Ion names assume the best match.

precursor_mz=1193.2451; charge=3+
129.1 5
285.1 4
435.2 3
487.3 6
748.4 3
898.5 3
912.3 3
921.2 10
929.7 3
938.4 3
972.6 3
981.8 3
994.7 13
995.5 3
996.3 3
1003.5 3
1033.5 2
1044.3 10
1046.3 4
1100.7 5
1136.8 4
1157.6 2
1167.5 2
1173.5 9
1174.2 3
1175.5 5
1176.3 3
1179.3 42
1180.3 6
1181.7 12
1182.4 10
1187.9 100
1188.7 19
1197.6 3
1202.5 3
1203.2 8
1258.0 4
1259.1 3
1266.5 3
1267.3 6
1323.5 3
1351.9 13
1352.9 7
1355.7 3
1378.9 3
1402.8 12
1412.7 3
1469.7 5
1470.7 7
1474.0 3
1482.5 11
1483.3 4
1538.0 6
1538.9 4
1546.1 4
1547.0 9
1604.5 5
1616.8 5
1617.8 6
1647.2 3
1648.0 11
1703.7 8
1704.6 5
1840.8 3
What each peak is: 435.2 y3; 748.4 y6; 1197.6 y11; 1355.7 y13; 1412.7 y14; 1469.7 y15; 1616.8 y16; 1840.8 y18; 921.2 y18^2; 994.7 y19^2; 1044.3 y20^2; 1100.7 y21^2; 1174.2 y22^2; 1202.5 y23^2; 1266.5 y24^2; 1351.9 y26^2; 1482.5 y28^2; 1647.2 y31^2; 285.1 b2; 487.3 b4; 981.8 b17^2; 1157.6 b10-NH3; 972.6 b17-H2O^2; 1182.4 b22-H2O^2; 1617.8 y16 isotope
Rank 1: [Carbamyl]-KLSDQC[Carbamidomethyl]TGLQGFLVFHSFGGGTGSGFTSLLMER
Est. probability: 30%
Also possible: K[Carbamyl]LSDQC[Carbamidomethyl]TGLQGFLVFHSFGGGTGSGFTSLLMER - 20%
Localization is not certain.
Neutral mass: 3576.713 Da

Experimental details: The origin of the sample is Mus musculus. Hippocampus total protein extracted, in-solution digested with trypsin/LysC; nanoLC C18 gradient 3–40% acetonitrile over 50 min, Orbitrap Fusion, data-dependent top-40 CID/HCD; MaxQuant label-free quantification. Proteins were proteolysed with trypsin. Precursors were fragmented using HCD; instrument: Orbitrap Fusion ETD. MS2 resolution: low (0.5 m/z tolerance).